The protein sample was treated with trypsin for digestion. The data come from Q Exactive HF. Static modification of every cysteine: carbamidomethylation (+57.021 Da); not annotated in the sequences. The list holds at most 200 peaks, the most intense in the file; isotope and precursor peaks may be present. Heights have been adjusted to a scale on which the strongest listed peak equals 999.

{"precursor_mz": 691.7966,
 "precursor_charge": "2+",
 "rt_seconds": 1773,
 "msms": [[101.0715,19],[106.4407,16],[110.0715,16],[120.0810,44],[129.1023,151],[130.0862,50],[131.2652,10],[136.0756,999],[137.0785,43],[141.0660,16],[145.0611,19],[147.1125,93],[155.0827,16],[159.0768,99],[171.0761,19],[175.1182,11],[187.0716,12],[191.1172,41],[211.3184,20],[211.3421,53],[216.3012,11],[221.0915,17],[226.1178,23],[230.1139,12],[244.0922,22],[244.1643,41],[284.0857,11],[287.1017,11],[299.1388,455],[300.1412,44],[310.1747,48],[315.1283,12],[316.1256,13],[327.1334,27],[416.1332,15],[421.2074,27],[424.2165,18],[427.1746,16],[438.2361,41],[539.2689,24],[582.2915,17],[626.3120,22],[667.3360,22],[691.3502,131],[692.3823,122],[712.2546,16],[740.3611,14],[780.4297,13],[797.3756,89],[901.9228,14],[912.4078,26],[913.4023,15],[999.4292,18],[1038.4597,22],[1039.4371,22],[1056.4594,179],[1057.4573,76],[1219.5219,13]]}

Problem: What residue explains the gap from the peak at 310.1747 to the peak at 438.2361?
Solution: Spacing 128.0614 -> glutamine (Q), residue mass 128.0586.

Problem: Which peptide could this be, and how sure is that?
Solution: YYGSDGNSTQYK
Posterior probability: 99%
Other contenders: none in contention

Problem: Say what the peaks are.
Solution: 136.0756 -> immonium Y, 299.1388 -> a2, 1056.4594 -> y10, 129.1023 -> y1-H2O, 147.1125 -> y1, 797.3756 -> y7, 1057.4573 -> y10 13C, 130.0862 -> y1-NH3, 310.1747 -> y2, 300.1412 -> a2 13C, 137.0785 -> immonium Y 13C, 438.2361 -> y3, 327.1334 -> b2, 421.2074 -> y3-NH3, 912.4078 -> y8, 1038.4597 -> y10-H2O, 1039.4371 -> y10-NH3, 626.3120 -> y5, 145.0611 -> int. GS, 101.0715 -> immonium Q, 999.4292 -> y9, 221.0915 -> int. YG, 740.3611 -> y6, 1219.5219 -> y11, 230.1139 -> int. TQ

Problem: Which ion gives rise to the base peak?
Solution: The annotation at m/z 136.0756 is immonium Y, which stands for the immonium ion of tyrosine.

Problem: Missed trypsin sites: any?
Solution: No site was missed.

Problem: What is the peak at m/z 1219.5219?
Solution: The signal at m/z 1219.5219 corresponds to y11, namely the last 11 residues (YGSDGNSTQYK), charge 1+.